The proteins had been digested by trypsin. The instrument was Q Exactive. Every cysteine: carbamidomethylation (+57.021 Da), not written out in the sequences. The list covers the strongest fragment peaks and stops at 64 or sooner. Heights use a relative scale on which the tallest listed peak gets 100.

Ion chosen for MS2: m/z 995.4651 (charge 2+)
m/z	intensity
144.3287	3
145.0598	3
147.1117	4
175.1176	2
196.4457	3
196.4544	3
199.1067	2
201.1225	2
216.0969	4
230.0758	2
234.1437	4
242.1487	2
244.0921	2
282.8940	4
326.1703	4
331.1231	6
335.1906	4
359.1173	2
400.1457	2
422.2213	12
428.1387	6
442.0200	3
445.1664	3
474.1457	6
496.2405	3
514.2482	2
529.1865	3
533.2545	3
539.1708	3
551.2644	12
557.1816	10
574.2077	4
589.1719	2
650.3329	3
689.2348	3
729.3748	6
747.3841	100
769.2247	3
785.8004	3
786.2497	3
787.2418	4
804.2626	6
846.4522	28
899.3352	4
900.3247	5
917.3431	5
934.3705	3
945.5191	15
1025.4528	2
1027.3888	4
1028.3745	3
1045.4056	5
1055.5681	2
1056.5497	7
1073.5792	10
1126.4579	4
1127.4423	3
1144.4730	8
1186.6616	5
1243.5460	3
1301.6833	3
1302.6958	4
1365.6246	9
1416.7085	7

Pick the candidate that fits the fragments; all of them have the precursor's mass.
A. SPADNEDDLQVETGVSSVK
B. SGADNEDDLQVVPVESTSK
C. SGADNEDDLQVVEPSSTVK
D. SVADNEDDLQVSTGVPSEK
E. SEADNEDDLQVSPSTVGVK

Selected: B, SGADNEDDLQVVPVESTSK.

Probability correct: 0.99
Fragment ions: b2 145.06 | y1 147.11 | b3 216.10 | int. DN 230.08 | y2 234.14 | int. LQ 242.15 | int. NE 244.09 | int. PVE 326.17 | b4 331.12 | y3 335.19 | int. DNE 359.12 | y4 422.22 | b5-NH3 428.14 | b5 445.17 | int. DNED 474.15 | int. PVEST 514.25 | y5-H2O 533.25 | y5 551.26 | b6-NH3 557.18 | b6 574.21 | y6 650.33 | b7 689.23 | y7-H2O 729.37 | y7 747.38 | b8-H2O 786.25 | b8 804.26 | y8 846.45 | b9-H2O 899.34 | b9-NH3 900.32 | b9 917.34 | y9 945.52 | b10-H2O 1027.39 | b10-NH3 1028.37 | b10 1045.41 | y10-H2O 1055.57 | y10-NH3 1056.55 | y10 1073.58 | b11-H2O 1126.46 | b11-NH3 1127.44 | b11 1144.47 | y11 1186.66 | b12 1243.55 | y12 1301.68 | y12 isotope 1302.70 | y13 1416.71